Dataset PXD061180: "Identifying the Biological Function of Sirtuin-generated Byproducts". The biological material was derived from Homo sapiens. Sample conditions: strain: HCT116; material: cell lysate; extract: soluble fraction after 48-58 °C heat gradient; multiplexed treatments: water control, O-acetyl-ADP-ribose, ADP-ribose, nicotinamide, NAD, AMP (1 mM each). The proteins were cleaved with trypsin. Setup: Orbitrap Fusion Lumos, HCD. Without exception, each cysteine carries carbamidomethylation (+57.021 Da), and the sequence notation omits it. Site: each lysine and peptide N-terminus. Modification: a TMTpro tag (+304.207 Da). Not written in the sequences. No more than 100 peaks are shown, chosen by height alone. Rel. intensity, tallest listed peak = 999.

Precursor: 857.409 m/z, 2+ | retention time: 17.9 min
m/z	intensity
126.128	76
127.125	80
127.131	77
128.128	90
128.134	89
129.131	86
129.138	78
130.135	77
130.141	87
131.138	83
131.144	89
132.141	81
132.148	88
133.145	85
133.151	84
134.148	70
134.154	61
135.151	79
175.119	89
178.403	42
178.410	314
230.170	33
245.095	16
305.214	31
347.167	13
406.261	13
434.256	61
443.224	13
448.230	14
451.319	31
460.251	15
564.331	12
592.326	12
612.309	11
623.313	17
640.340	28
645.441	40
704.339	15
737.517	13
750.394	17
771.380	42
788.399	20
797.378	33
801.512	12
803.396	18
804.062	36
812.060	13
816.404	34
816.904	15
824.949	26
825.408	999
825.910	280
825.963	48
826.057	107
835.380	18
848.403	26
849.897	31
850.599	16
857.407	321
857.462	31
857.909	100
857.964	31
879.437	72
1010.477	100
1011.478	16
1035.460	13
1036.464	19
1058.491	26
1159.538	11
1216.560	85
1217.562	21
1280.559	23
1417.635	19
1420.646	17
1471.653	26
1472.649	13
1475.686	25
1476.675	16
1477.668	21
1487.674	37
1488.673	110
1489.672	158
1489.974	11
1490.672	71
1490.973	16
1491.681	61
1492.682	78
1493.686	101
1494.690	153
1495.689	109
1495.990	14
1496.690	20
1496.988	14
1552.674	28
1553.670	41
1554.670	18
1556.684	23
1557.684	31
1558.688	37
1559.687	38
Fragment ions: 175.119: y1 +R | 347.167: y3 +GD | 460.251: y4 +I | 704.339: y6 +PM(ox) | 835.380: y7 +M | 1280.559: y12 | 434.256: b1 +E | 592.326: b3 +GT | 750.394: b5 +GT | 879.437: b6 +E | 1010.477: b7 +M | 443.224: y4-NH3 | 640.340: y6-CH4SO | 771.380: y7-CH4SO | 1058.491: y10-CH4SO | 1159.538: y11-CH4SO | 1216.560: y12-CH4SO | 406.261: a1 | 564.331: a3 | 825.408: p-CH4SO++ | 848.403: p-H2O++ | 857.407: p++ | 305.214: cleaved tag | 126.128: reporter | 127.125: reporter | 127.131: reporter | 128.128: reporter | 128.134: reporter | 129.131: reporter | 129.138: reporter | 130.135: reporter | 130.141: reporter | 131.138: reporter | 131.144: reporter | 132.141: reporter | 132.148: reporter | 133.145: reporter | 133.151: reporter | 134.148: reporter | 134.154: reporter | 135.151: reporter | 825.910: p-CH4SO++ iso1 | 857.909: p++ iso1 | 1011.478: b7 iso1 | 1217.562: y12-CH4SO iso1
Likeliest peptide: EGTGTEMPM(ox)IGDR
Est. probability: 90%
Theoretical neutral mass: 1712.8034 Da
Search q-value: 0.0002
Species: Homo sapiens